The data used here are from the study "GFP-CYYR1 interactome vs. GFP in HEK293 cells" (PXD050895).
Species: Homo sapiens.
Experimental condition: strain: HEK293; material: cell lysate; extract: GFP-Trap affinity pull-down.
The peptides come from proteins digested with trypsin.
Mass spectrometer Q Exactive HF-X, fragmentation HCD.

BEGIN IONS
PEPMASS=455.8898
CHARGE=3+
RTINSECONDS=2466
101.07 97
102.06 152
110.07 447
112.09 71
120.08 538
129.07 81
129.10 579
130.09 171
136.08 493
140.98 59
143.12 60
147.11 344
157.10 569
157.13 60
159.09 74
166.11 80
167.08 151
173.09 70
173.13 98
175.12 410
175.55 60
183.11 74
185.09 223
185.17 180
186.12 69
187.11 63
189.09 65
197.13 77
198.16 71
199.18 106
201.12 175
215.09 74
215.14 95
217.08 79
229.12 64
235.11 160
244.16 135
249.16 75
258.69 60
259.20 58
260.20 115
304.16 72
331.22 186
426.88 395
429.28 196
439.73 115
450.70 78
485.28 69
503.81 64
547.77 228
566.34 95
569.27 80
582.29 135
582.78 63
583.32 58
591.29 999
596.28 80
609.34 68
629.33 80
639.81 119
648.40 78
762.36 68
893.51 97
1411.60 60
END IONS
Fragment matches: imm. E at 102.06, imm. R-NH3 at 112.09, imm. F at 120.08, a_2 at 157.10, imm. W at 159.09, y_2++ at 166.11, b_2-H2O at 167.08, y_1 at 175.12, b_2 at 185.09, int(SE-CO) at 189.09, int(EV-CO) at 201.12, int(SE) at 217.08, int(EV) at 229.12, y_2 at 331.22, y_10+++ at 426.88, y_6++ at 439.73, y_8++ at 547.77, y_9++ at 591.29, b_10++ at 596.28, y_10++ at 639.81, y_5-NH3 at 762.36
Candidates:
- SPSSEVWFDRR [0.99]
Backbone bonds with an ion: 6 of 10